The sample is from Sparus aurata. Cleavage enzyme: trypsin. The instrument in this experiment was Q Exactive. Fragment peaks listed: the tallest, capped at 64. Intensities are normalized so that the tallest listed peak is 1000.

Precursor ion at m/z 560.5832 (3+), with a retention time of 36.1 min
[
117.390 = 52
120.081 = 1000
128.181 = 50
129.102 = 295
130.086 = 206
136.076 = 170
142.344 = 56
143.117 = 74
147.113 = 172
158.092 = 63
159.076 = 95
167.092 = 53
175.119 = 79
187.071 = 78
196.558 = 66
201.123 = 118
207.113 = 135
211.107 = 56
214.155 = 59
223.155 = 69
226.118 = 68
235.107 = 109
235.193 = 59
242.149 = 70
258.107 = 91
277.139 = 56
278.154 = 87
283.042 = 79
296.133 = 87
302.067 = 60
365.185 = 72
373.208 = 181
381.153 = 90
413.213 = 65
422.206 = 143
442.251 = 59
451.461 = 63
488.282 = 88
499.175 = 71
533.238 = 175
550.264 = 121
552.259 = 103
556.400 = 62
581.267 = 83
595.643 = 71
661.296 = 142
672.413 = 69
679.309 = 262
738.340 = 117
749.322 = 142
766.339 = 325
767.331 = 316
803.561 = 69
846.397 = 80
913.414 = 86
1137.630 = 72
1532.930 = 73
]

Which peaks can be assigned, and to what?
m/z 147.113: y1
m/z 278.154: y2
m/z 365.185: y3
m/z 422.206: y4
m/z 550.264: y5
m/z 679.309: y6
m/z 766.339: y7
m/z 913.414: y8
m/z 187.071: b2
m/z 381.153: b4
m/z 581.267: b6
m/z 767.331: b8
m/z 129.102: y1-H2O
m/z 130.086: y1-NH3
m/z 533.238: y5-NH3
m/z 661.296: y6-H2O
m/z 749.322: b8-H2O
m/z 159.076: a2
m/z 201.123: int TV
m/z 207.113: int FS-CO
m/z 235.107: int FS
m/z 258.107: int EQ
m/z 296.133: int GHT
m/z 120.081: immonium F

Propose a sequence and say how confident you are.
GEGHTVADFSEQGSMK
Confidence: confident, 99%
Next best: nothing close

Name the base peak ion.
m/z 120.081 is immonium F: the immonium ion of phenylalanine.

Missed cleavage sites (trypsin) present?
Missed sites: 0.

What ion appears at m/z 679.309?
That peak, m/z 679.309, is y6: the last 6 residues (EQGSMK), charge 1+.